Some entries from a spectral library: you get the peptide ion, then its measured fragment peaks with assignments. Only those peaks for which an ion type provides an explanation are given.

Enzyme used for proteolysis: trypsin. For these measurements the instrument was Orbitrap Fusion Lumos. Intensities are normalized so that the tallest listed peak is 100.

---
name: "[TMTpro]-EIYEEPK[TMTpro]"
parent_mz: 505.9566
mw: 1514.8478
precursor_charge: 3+
masses: [136.0756,241.0817,259.0922,265.1182,274.6900,293.1131,305.2142,406.2632,434.2570,451.3201,519.3466,529.3314,547.3405,548.3744,659.4056,677.4165,682.4100,710.4045,806.4591,811.4510,839.4466,940.4979,968.4920]
heights: [39,5,6,5,54,8,10,7,62,74,14,3,85,100,6,4,10,53,1,9,37,3,6]
ion: ["imm Y","int EE-H2O","int EE","int YE-CO","y2++","int YE","intact tag","a1+","b1+","y1+","a2+","b2-H2O+","b2+","y2+","y3-H2O+","y3+","a3+","b3+","y4+","a4+","b4+","a5+","b5+"]
P(correct): 99%

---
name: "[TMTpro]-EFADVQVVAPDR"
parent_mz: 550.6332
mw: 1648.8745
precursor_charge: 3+
masses: [175.1186,228.1336,273.1194,305.2132,370.1712,383.7120,387.1981,434.2560,440.2211,441.2084,458.2348,553.3242,557.3030,581.3250,624.3674,652.3616,656.3709,767.3887,784.4291,838.4606,866.4558,994.5182]
heights: [13,2,3,6,16,6,13,15,1,4,22,2,50,16,2,14,30,100,11,2,15,8]
ion: ["y1+","int VQ","y2-NH3+","intact tag","y3-NH3+","y7-H2O++","y3+","b1+","y4-H2O+","y4-NH3+","y4+","a2+","y5+","b2+","a3+","b3+","y6+","b4+","y7+","a5+","b5+","b6+"]
P(correct): 99%

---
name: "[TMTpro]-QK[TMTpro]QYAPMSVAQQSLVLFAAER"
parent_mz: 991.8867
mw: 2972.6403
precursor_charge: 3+
masses: [175.1184,305.2135,316.1320,375.1976,433.2731,433.2898,446.2339,486.2371,497.3191,578.8504,593.3017,614.3689,662.8958,706.3838,728.4153,762.9258,771.9309,805.4532,812.4601,821.4651,856.9832,918.5369,921.0120,985.0421,986.2122,1005.5688,1020.0511,1028.5551,1076.5952,1116.6000,1128.7020,1133.6285,1156.6930,1227.7313,1244.6575,1261.6868,1332.7231,1431.7881,1518.8218,1649.8660,1650.8613,1746.9156,1817.9503,1981.0175,1982.0183]
heights: [11,5,4,6,6,6,10,3,22,44,14,100,6,22,19,14,33,17,12,15,22,11,12,9,7,29,4,5,4,4,3,25,10,20,6,22,37,9,12,4,5,36,10,3,5]
ion: ["y1+","intact tag","int PMS","y3+","b1+","b2++","y4+","int PMSVA","b3++","b4++","y5+","b5++","b6++","y6+","b7++","b8-H2O++","b8++","y7+","b9-H2O++","b9++","b10++","y8+","b11++","b12++","prec-NH3+++","y9+","b13-NH3++","b13++","b14-NH3++","y10-NH3+","a4+","y10+","b4+","b5+","y11-NH3+","y11+","y12+","y13+","y14+","y15+","y15+ iso1","y16+","y17+","y18+","y18+ iso1"]
P(correct): 99%

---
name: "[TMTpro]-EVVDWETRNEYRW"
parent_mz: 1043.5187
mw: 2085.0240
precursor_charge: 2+
masses: [361.1971,434.2555,524.2610,533.3254,632.3936,670.3107,747.4197,1035.0118,1339.6188,1340.6180]
heights: [11,25,50,18,12,32,100,80,33,50]
ion: ["y2+","b1+","y3+","b2+","b3+","y9++","b4+","prec-NH3++","y9+","y9+ iso1"]
P(correct): 99%

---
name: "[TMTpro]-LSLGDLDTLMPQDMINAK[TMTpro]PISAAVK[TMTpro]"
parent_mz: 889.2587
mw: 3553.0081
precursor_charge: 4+
masses: [217.0818,226.1184,229.1177,286.1398,305.2143,341.1451,401.1663,418.2985,440.2506,451.3200,472.1854,504.3488,505.3301,550.3882,585.2701,621.4250,675.4358,692.4611,711.4699,731.0968,746.9885,779.4949,790.4626,804.0101,860.5532,903.5469,926.0703,983.5871,989.6307,1018.5731,1047.6160,1087.6311,1096.1407,1101.6107,1119.6213,1161.6648,1204.7057,1214.6965,1232.7057,1363.7461]
heights: [4,15,7,7,15,44,7,24,6,51,27,9,21,29,10,26,16,15,23,6,14,28,100,34,14,22,9,13,98,36,5,8,69,48,40,7,6,13,35,39]
ion: ["int DT","int PQ","int DL","int LGD","intact tag","int PQD","int GDLD","b1+","int PISAA","y1+","int MPQD","int AK[TMTpro]","b2+","y2+","int PQDMI","y3+","b4+","y4+","y8++","y15+++","y9++","y5+","b5+","y10++","y11++","b6+","y12++","y13++","y7+","b7+","y14++","y15-NH3++","y15++","b8-H2O+","b8+","y16++","a9+","b9-H2O+","b9+","b10+"]
P(correct): 99%

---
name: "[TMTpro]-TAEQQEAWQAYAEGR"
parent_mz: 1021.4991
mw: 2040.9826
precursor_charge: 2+
masses: [175.1195,232.1398,477.3014,595.2809,606.3389,666.3200,734.3972,794.3742,980.4496,991.5021,1012.4905,1051.4978,1062.5385,1180.5383,1308.5881,1436.6573,1636.7435]
heights: [48,72,56,51,72,56,70,58,49,91,54,59,100,41,67,55,76]
ion: ["y1+","y2+","b2+","y5+","b3+","y6+","b4+","y7+","y8+","b6+","prec-H2O++","y9+","b7+","y10+","y11+","y12+","y14+"]
P(correct): 99%